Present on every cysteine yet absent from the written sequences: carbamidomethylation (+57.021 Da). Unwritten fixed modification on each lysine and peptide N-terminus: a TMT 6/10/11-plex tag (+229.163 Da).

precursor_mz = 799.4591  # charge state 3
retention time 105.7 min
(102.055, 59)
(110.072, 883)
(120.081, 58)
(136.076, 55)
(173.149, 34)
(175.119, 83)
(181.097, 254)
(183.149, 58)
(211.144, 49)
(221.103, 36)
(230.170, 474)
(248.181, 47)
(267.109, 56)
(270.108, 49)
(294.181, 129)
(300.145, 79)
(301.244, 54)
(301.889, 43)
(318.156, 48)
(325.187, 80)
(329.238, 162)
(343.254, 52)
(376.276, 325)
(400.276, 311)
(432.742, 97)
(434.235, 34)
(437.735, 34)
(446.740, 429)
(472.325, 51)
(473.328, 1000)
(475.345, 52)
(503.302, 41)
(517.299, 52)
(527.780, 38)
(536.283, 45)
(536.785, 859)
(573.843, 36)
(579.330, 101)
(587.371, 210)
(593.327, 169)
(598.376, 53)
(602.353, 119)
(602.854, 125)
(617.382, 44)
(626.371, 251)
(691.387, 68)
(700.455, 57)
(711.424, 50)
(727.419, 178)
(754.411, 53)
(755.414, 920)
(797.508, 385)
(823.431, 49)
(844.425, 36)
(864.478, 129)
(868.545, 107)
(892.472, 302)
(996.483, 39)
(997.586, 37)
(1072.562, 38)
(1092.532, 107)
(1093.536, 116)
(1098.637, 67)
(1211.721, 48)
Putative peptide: VAPEEHPT(-h2o)LLTEAPLNPK
ID confidence: 90%
Modified residues: dehydration on T8; Calculated monoisotopic mass: 2395.3517 Da; Precursor mass error: +1.6 ppm; Share of listed intensity explained: 83%; Cleavages seen: 15 of 17; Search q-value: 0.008; Observed mass: 2395.355 Da; Stretches of unproven order: P3-E4, P7-T8
Ion assignments:
102.055,E immonium
110.072,H immonium
181.097,int PT(-h2o)
183.149,int PL-CO
211.144,int PL
230.170,tag ion
267.109,int EH
294.181,int PT(-h2o)L
300.145,int HPT(-h2o)-H2O
301.244,a1
318.156,int HPT(-h2o)
325.187,int PLN
329.238,b1
376.276,y1
400.276,b2
437.735,b6-H2O(2+)
446.740,b6(2+)
473.328,y2
527.780,b8-H2O(2+)
536.785,b8(2+)
587.371,y3
593.327,b9(2+)
598.376,a4
626.371,b4
691.387,b11-H2O(2+)
700.455,y4
727.419,a5
755.414,b5
797.508,y5
864.478,a6
868.545,y6
892.472,b6
997.586,y7
1072.562,b8
1098.637,y8
1211.721,y9

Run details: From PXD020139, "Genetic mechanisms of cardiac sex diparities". Species sampled: Mus musculus. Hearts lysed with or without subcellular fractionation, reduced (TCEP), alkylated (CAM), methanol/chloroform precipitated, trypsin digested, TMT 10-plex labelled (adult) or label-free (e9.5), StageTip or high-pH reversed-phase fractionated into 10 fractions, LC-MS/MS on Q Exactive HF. The sample: material: heart; mixed conditions: sexes and strains or genotypes in one TMT set; fraction: 3. Protease for the digest: trypsin. Acquisition details: instrument Q Exactive HF, fragmentation HCD.